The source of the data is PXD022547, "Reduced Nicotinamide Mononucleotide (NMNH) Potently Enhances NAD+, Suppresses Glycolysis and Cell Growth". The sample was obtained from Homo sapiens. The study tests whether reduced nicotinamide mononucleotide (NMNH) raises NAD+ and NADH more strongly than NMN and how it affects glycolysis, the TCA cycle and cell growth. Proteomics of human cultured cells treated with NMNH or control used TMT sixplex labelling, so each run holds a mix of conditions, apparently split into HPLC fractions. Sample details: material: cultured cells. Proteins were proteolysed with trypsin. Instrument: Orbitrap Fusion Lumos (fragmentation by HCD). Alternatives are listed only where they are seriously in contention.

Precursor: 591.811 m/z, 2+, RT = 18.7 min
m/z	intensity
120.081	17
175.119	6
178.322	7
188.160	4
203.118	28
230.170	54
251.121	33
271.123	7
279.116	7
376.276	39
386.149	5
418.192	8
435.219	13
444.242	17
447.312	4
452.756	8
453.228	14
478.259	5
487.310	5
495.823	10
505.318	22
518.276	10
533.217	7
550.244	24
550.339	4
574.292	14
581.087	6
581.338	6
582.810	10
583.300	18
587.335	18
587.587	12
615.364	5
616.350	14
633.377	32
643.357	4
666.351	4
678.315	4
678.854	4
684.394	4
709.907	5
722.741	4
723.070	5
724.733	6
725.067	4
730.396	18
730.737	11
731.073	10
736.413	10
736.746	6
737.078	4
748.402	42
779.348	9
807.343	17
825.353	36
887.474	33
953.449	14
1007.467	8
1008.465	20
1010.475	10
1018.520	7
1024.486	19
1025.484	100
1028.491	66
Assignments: 120.08 Imm-F, 230.17 intact tag, 251.12 a2, 279.12 b2, 376.28 y1, 418.19 b3-NH3, 435.22 b3, 444.24 y5-NH3(2+), 452.76 y5(2+), 487.31 y2-H2O, 505.32 y2, 518.28 y6(2+), 533.22 b4-NH3, 550.24 b4, 582.81 precursor-H2O(2+), 583.30 precursor-NH3(2+), 615.36 y3-H2O, 616.35 y3-NH3, 633.38 y3, 730.40 y4-H2O, 748.40 y4, 779.35 a6, 807.34 b6, 887.47 y5-NH3, 1018.52 y6-NH3
Rank 1: FMRDQEK[TMT6plex]
How sure: 99%
Formula: C48[13C]4H84N13[15N]O15S
Monoisotopic mass: 1181.6066 Da
Share of listed intensity explained: 48%
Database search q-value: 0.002
Taxon: Homo sapiens
Observed mass: 1181.607 Da
Order not shown by the fragments: none